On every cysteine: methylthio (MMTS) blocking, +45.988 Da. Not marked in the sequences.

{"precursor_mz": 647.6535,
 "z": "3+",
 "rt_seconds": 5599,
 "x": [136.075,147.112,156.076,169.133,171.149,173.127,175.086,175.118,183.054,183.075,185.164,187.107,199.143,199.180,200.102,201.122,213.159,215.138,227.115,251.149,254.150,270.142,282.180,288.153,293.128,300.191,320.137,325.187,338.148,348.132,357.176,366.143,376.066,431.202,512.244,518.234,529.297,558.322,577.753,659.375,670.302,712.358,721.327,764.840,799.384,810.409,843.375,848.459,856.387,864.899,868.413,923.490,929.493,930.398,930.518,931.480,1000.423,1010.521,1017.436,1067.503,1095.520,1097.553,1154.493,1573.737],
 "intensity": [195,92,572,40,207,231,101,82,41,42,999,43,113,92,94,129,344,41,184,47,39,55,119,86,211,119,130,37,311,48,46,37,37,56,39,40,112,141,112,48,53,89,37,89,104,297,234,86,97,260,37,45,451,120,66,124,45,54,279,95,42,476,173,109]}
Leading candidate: VLSLSSSLHSSPNNSGFAH [99%]
Mods: none; Calculated monoisotopic mass: 1939.9388 Da; Precursor error: -0.1 ppm; Explained intensity: 50%; Cleavages seen: 12 of 18
Fragment matches: 156.076 y1+; 227.115 y2+; 431.202 y4+; 518.234 y5+; 843.375 y8+; 930.398 y9+; 1017.436 y10+; 1154.493 y11+; 577.753 y11++; 721.327 y14++; 764.840 y15++; 864.899 y17++; 213.159 b2+; 300.191 b3+; 712.358 b14++; 856.387 y17-NH3++; 282.180 b3-H2O+; 185.164 a2+; 173.127 internal-LS-CO; 201.122 internal-LS; 251.149 internal-LH; 270.142 internal-SLS-H2O; 288.153 internal-SLS

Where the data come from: Organism: Saccharomyces cerevisiae. Experimental condition: material: whole cell lysate, affinity pulldown eluate; medium: YPD; time: mid-exponential phase. Enzyme used for proteolysis: trypsin. The instrument was Q Exactive.